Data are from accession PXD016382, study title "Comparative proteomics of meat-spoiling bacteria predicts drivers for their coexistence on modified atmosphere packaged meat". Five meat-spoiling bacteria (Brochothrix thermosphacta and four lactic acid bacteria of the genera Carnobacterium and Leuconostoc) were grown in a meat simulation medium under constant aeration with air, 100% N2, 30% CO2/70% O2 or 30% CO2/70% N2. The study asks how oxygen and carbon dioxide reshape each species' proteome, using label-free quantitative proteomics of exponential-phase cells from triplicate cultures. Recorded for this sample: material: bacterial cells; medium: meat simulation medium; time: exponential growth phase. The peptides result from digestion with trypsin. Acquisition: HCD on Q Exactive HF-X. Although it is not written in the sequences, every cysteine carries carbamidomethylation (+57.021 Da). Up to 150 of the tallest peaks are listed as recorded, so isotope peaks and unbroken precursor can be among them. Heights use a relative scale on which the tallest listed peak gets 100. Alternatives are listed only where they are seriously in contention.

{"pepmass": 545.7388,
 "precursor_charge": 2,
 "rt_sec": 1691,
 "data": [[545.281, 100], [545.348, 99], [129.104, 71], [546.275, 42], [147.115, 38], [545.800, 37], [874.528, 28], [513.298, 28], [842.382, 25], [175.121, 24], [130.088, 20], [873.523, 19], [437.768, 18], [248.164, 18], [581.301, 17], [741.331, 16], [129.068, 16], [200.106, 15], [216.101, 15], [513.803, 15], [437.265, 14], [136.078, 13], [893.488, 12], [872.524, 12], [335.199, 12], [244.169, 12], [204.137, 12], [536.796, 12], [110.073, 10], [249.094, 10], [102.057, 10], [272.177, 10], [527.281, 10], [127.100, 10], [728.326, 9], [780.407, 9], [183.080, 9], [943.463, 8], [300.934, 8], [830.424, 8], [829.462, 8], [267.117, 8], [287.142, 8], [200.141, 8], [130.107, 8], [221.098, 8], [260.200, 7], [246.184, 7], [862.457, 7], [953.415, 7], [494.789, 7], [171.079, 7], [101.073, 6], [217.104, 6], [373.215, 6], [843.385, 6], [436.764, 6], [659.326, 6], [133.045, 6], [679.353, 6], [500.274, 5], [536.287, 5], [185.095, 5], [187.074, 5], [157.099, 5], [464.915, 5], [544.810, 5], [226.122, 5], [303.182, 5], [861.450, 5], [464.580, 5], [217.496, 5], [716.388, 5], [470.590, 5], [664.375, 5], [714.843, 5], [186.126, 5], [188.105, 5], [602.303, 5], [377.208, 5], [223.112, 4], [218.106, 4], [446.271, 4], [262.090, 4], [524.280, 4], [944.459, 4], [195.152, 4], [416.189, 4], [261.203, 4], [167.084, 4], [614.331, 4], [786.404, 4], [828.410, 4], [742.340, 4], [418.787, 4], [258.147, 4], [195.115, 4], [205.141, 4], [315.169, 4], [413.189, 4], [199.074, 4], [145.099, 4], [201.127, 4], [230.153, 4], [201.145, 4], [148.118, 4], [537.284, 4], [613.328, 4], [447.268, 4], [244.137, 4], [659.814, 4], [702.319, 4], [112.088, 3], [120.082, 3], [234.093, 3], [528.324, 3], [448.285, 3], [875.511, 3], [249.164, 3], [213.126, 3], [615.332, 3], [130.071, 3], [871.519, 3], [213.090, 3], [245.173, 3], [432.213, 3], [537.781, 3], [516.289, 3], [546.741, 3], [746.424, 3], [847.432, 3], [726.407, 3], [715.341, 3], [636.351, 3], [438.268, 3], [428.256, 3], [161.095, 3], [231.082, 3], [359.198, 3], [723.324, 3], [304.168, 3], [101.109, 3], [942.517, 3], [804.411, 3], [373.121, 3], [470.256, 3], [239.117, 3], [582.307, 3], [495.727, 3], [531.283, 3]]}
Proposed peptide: M(ox)TTCGFETK, probability 0.99
Modifications: oxidation on M1
Theoretical neutral mass: 1089.4471 Da
Precursor error: +14.6 ppm
Explained intensity: 22%
Cleavages seen: 7 of 8
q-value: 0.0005
Observed mass: 1089.463 Da
Order not shown by the fragments: M1-T2
Peak labels:
* 147.115 = y1
* 248.164 = y2
* 377.208 = y3
* 524.280 = y4
* 581.301 = y5
* 741.331 = y6
* 842.382 = y7
* 249.094 = b2
* 129.104 = y1-H2O
* 130.088 = y1-NH3
* 230.153 = y2-H2O
* 359.198 = y3-H2O
* 723.324 = y6-H2O
* 185.095 = b2-CH4SO
* 231.082 = b2-H2O
* 221.098 = a2
* 101.109 = Imm-K
* 102.057 = Imm-E
* 120.082 = Imm-F
* 133.045 = Imm-C(cam)
* 130.107 = y1-H2O isotope
* 148.118 = y1 isotope
* 582.307 = y5 isotope
* 742.340 = y6 isotope
* 843.385 = y7 isotope